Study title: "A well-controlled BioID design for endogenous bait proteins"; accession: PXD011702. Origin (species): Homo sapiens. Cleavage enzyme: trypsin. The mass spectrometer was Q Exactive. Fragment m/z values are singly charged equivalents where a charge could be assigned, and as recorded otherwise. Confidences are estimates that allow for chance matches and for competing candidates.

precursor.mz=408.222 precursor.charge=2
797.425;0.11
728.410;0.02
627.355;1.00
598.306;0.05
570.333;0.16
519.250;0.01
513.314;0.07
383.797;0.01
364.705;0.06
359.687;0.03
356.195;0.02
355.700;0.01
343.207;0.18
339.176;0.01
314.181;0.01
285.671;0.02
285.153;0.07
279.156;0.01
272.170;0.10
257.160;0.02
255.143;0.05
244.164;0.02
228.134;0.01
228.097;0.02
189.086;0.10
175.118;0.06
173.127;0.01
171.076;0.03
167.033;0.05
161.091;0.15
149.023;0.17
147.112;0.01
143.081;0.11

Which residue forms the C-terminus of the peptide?
R, that is, arginine.

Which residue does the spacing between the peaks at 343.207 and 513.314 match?
Subtraction gives 170.107, which matches the residue mass of lysine (K) with acetylation (170.106).

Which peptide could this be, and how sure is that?
STGGK[Acetyl]APR
Match confidence: 90%

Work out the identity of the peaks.
175.118: y1, 272.170: y2, 343.207: y3, 513.314: y4, 257.160: y4^2, 570.333: y5, 285.671: y5^2, 627.355: y6, 314.181: y6^2, 364.705: y7^2, 189.086: b2, 255.143: y2-NH3, 355.700: y7-H2O^2, 356.195: y7-NH3^2, 171.076: b2-H2O, 228.097: b3-H2O, 161.091: a2, 228.134: int. GK[Acetyl], 285.153: int. GGK[Acetyl]

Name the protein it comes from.
Histone H3.3 (H3-3A, P84243), residues 11 to 18 (shared; other genes: 5).

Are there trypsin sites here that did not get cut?
Zero missed sites.

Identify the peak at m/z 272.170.
m/z 272.170 = y2; the last 2 residues (PR), charge 1+.

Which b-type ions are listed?
b2.